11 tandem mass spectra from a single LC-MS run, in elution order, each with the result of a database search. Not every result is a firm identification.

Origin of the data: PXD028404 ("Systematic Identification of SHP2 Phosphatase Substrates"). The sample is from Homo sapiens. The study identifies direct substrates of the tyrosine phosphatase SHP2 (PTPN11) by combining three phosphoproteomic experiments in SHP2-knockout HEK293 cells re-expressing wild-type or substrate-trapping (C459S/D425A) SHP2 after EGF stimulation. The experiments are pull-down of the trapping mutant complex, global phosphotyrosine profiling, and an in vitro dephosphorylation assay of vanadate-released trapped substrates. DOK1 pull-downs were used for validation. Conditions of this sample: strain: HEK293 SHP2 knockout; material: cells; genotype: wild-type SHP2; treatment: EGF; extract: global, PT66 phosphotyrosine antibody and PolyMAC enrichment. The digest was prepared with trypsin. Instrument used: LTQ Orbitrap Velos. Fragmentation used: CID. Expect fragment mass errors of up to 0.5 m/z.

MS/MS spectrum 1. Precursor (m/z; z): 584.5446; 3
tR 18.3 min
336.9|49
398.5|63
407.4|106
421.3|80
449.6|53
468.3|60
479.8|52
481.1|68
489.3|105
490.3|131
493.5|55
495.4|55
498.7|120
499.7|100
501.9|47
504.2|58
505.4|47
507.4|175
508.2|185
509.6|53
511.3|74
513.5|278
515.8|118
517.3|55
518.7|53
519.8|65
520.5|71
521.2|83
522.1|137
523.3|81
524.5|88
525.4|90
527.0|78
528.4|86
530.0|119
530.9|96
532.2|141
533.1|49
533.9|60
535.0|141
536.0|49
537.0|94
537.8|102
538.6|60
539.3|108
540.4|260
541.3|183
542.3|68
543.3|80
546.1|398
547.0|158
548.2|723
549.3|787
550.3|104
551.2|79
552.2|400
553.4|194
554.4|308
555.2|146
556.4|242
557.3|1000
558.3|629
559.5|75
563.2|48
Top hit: KFDHESS(ph)PGT(ph)DEDK
Estimated confidence: 70%
Other candidates: KFDHES(ph)SPGT(ph)DEDK - 10%; KFDHES(ph)S(ph)PGTDEDK - 5%
Localization is not certain.
Species: Homo sapiens
Neutral mass: 1750.612 Da
Peaks accounted for, taking the likeliest candidate:
421.3 y7(2+)
548.2 y9(2+)
552.2 precursor-H3PO4(3+)

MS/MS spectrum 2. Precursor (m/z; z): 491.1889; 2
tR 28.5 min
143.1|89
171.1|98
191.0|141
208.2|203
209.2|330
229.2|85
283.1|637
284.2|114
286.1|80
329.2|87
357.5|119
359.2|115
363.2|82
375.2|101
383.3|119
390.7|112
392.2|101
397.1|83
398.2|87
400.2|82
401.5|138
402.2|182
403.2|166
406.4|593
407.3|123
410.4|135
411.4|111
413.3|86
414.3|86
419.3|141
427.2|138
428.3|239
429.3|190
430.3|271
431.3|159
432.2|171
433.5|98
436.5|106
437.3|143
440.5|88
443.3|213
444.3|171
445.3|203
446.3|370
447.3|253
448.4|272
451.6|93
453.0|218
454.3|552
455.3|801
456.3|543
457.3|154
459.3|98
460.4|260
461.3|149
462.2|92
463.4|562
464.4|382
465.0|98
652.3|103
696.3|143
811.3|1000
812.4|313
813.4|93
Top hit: GIDY(ph)YDR
Estimated confidence: 75%
Other candidates: GIDYY(ph)DR - 15%
Localization is not certain.
Species: Homo sapiens
Neutral mass: 980.363 Da
Peaks accounted for, taking the likeliest candidate:
143.1 a2
171.1 b2
286.1 b3
406.4 y5(2+)
696.3 y4
811.3 y5
812.4 y5 M+1

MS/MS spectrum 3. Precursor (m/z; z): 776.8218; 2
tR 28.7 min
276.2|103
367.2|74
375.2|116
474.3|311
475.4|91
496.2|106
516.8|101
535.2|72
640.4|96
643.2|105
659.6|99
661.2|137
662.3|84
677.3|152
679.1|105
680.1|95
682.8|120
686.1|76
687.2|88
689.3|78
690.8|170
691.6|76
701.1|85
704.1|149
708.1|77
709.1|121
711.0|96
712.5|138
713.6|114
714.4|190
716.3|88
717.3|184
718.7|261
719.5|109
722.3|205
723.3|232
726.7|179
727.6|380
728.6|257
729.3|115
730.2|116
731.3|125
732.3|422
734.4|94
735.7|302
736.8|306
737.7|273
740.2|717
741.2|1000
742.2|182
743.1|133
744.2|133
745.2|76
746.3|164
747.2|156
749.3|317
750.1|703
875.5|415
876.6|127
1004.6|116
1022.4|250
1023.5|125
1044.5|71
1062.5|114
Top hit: QADSEM(ox)TGY(ph)VVTR
Estimated confidence: 95%
Precursor error: +0.9 ppm
Share of listed intensity explained: 17%
Bond coverage: 7 of 12
Species: Homo sapiens
Neutral mass: 1551.629 Da
Peaks accounted for:
276.2 y2
375.2 y3
474.3 y4
475.4 y4 M+1
661.2 b6-NH3
677.3 y11(2+)
717.3 y5
875.5 y7
876.6 y7 M+1
1022.4 y8
1023.5 y8 M+1

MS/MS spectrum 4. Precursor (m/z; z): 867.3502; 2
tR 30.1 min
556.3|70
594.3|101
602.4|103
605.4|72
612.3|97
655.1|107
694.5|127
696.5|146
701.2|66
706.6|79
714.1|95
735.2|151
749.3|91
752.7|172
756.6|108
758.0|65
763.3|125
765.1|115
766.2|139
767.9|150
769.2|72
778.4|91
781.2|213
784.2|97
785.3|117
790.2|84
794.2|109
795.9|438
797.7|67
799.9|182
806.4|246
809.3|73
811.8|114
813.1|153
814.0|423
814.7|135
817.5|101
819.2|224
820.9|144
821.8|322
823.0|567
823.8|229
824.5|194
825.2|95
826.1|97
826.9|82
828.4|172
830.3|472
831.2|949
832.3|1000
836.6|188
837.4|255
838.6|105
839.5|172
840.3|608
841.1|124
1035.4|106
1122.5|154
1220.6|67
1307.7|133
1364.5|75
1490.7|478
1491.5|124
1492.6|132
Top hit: SPGGAGGGASGDGGFY(ph)DPK
Estimated confidence: 90%
Precursor error: +7.4 ppm
Share of listed intensity explained: 16%
Bond coverage: 10 of 18
Species: Homo sapiens
Neutral mass: 1732.686 Da
Peaks accounted for:
594.3 b9-H2O
602.4 y4
612.3 b9
749.3 y5
756.6 b11
806.4 y6
1035.4 y9
1122.5 y10
1307.7 y13
1364.5 y14
1490.7 b17
1491.5 b17 M+1
1492.6 y16

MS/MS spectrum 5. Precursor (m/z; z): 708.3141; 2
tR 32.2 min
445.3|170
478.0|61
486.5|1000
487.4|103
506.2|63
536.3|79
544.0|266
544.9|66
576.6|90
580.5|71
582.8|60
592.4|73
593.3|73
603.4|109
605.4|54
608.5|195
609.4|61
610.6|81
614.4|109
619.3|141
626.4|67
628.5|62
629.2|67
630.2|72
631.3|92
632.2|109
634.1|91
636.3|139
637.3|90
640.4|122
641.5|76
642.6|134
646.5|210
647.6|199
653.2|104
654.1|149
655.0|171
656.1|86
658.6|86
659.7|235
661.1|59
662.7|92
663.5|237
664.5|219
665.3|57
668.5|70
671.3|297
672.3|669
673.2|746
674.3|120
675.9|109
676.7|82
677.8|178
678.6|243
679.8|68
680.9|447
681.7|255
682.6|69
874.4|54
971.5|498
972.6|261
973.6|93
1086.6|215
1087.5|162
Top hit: SLEDPY(ph)SQQIR
Estimated confidence: 98%
Precursor error: +0.5 ppm
Share of listed intensity explained: 29%
Bond coverage: 5 of 10
Species: Homo sapiens
Neutral mass: 1414.614 Da
Peaks accounted for:
445.3 b4
486.5 y7(2+)
544.0 y8(2+)
608.5 y9(2+)
614.4 y5-NH3
631.3 y5
874.4 y6
971.5 y7
972.6 y7 M+1
1086.6 y8
1087.5 y8 M+1

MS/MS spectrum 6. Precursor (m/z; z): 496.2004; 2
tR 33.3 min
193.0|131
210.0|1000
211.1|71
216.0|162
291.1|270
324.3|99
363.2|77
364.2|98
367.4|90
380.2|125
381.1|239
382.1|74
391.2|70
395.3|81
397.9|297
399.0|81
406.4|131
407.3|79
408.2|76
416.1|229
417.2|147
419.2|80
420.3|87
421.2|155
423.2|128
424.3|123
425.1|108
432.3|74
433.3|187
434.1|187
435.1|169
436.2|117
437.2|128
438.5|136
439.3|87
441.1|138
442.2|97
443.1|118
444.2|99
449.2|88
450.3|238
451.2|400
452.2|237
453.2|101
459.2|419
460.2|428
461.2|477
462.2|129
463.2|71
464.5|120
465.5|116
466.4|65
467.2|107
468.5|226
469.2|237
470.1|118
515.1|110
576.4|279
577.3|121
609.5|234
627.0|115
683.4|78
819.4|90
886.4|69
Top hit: DGY(ph)VWSGK
Estimated confidence: 99%
Precursor error: +1.4 ppm
Share of listed intensity explained: 11%
Bond coverage: 4 of 7
Species: Homo sapiens
Neutral mass: 990.386 Da
Peaks accounted for:
291.1 y3
416.1 b3
515.1 b4
576.4 y5
577.3 y5 M+1
683.4 b5-H2O
819.4 y6

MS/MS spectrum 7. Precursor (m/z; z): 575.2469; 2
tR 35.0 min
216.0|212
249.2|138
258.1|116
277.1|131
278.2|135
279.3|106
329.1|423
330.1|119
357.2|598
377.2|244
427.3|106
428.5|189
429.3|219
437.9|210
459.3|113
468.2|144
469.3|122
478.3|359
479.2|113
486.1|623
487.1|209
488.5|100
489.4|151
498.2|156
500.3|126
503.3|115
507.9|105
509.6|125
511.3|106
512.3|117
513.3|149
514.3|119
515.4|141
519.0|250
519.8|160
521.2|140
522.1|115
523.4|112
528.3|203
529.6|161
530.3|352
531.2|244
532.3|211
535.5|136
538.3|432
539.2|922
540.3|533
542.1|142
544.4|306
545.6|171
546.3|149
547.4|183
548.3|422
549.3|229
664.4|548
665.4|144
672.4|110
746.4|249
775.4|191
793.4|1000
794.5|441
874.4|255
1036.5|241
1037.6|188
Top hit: LY(ph)EWTTEK
Estimated confidence: 99%
Precursor error: +0.1 ppm
Share of listed intensity explained: 40%
Bond coverage: 6 of 7
Species: Homo sapiens
Neutral mass: 1148.479 Da
Peaks accounted for:
329.1 a2
357.2 b2
377.2 y3
468.2 b3-H2O
478.3 y4
479.2 y4 M+1
486.1 b3
487.1 b3 M+1
519.0 y7(2+)
664.4 y5
665.4 y5 M+1
672.4 b4
775.4 y6-H2O
793.4 y6
794.5 y6 M+1
874.4 b6
1036.5 y7
1037.6 y7 M+1

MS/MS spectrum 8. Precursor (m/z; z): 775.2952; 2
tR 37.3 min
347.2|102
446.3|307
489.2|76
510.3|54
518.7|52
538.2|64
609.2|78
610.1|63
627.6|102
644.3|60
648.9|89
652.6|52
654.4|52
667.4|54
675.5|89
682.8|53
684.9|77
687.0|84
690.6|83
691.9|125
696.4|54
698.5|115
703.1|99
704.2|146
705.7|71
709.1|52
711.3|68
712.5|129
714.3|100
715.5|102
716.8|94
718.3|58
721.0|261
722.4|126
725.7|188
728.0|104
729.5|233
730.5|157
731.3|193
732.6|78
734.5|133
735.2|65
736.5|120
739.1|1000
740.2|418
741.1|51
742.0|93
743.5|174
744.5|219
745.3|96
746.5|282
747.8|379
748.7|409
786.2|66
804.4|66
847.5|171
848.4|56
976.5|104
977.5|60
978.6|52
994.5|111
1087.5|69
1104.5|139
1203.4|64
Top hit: (pyro)-QADEEM(ox)TGY(ph)VATR
Estimated confidence: 90%
Precursor error: -2.9 ppm
Share of listed intensity explained: 19%
Bond coverage: 5 of 12
Species: Homo sapiens
Neutral mass: 1548.576 Da
Peaks accounted for:
347.2 y3
446.3 y4
538.2 b5-H2O
675.5 y11-H2O(2+)
746.5 y6
804.4 b7
847.5 y7
848.4 y7 M+1
976.5 y8-H2O
994.5 y8
1087.5 b9-NH3
1104.5 b9
1203.4 b10

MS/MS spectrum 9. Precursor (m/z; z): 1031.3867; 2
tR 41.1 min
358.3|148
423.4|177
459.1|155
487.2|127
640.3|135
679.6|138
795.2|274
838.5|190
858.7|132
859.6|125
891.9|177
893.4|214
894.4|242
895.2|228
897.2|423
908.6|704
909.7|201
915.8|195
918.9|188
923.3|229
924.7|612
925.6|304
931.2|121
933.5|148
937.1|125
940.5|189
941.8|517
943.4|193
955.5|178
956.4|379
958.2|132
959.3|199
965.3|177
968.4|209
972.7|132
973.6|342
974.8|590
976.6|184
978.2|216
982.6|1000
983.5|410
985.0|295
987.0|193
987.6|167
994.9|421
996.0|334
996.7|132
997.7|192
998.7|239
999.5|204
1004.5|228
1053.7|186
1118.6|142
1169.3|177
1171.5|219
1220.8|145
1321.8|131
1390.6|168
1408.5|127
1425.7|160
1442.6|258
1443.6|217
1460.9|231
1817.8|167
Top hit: DNQES(ph)SDAELSS(ph)SEYIK
Estimated confidence: 20%
Other candidates: DNQES(ph)SDAELSSS(ph)EYIK - 20%; DNQES(ph)SDAELS(ph)SSEYIK - 15%; DNQESS(ph)DAELSS(ph)SEYIK - 15%
Localization is not certain.
Neutral mass: 2060.759 Da
Peaks accounted for, taking the likeliest candidate:
358.3 b3
423.4 y3
459.1 a4
487.2 b4
795.2 y7-H3PO4
893.4 y7
908.6 y8-H3PO4
909.7 y8-H3PO4 M+1
924.7 y16-H3PO4(2+)
958.2 b9-H3PO4
982.6 precursor-H3PO4(2+)
1169.3 b10
1321.8 y11
1390.6 y12-H2O
1408.5 y12
1817.8 b16-H3PO4

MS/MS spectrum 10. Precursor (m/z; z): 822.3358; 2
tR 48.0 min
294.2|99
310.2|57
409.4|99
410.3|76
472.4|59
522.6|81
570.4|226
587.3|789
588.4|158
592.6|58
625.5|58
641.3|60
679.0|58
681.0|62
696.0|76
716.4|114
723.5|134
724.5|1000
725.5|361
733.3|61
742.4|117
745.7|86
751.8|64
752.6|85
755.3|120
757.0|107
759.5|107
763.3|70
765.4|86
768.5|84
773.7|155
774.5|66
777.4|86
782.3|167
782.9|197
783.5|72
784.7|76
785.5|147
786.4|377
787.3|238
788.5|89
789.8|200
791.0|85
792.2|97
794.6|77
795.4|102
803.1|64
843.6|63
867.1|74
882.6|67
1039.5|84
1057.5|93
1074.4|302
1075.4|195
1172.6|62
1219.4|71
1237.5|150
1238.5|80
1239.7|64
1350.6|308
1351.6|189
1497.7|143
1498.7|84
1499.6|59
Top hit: (ac)-GTRDDEY(ph)DYLFK
Estimated confidence: 98%
Precursor error: +1.1 ppm
Share of listed intensity explained: 36%
Bond coverage: 7 of 11
Neutral mass: 1642.657 Da
Peaks accounted for:
294.2 y2
472.4 b4
570.4 y4
587.3 b5
588.4 b5 M+1
716.4 b6
1039.5 y7-H2O
1057.5 y7
1074.4 b8
1075.4 b8 M+1
1172.6 y8
1219.4 b9-H2O
1237.5 b9
1238.5 b9 M+1
1350.6 b10
1351.6 b10 M+1
1497.7 b11
1498.7 b11 M+1

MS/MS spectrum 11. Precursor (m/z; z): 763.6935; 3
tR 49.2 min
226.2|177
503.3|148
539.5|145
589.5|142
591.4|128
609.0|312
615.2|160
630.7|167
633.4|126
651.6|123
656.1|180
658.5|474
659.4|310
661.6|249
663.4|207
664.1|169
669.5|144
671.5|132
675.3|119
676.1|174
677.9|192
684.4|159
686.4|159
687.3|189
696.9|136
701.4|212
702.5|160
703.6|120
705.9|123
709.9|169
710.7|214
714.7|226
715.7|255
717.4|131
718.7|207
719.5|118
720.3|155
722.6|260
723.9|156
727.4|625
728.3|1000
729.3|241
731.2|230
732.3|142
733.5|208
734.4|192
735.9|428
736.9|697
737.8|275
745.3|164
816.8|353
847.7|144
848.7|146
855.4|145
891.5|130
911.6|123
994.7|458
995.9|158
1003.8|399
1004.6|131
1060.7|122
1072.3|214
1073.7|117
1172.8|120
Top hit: GLLPSQYGQEVY(ph)DTPPM(ox)AVK
Estimated confidence: 60%
Other candidates: GLLPSQYGQEVYDT(ph)PPM(ox)AVK - 5%
Localization is not certain.
Neutral mass: 2288.059 Da
Peaks accounted for, taking the likeliest candidate:
609.0 y10(2+)
658.5 y6
728.3 y12-H2O(2+)
816.8 b14(2+)
847.7 y14(2+)
911.6 y15(2+)
1003.8 y17(2+)
1072.3 b19(2+)
1073.7 b10
1172.8 b11